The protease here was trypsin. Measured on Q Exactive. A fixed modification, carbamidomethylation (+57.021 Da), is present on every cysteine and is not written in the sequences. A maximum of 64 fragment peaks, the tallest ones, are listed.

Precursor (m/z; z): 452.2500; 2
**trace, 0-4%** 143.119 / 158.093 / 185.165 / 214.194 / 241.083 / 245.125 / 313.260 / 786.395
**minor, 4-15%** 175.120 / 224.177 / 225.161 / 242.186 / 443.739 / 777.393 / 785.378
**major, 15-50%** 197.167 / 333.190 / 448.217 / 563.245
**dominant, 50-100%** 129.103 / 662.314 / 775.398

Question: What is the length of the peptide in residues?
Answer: Residues: 8.

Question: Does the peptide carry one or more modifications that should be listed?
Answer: The answer is no.

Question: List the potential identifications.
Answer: KLVDDASR
Assignment confidence: high, 99%

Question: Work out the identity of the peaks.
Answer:
ion	m/z
y1-NH3+	158.093
y1+	175.120
a2+	214.194
b2-H2O+	224.177
b2-NH3+	225.161
b2+	242.186
y2-NH3+	245.125
a3+	313.260
y3+	333.190
prec-NH3++	443.739
y4+	448.217
y5+	563.245
y6+	662.314
y7+	775.398

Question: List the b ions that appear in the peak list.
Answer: b2.

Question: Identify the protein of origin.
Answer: Heat shock 70 kDa protein 7, chloroplastic (HSP70-7, Q9LTX9), residues 198 to 205; number of other genes with the same peptide: 4.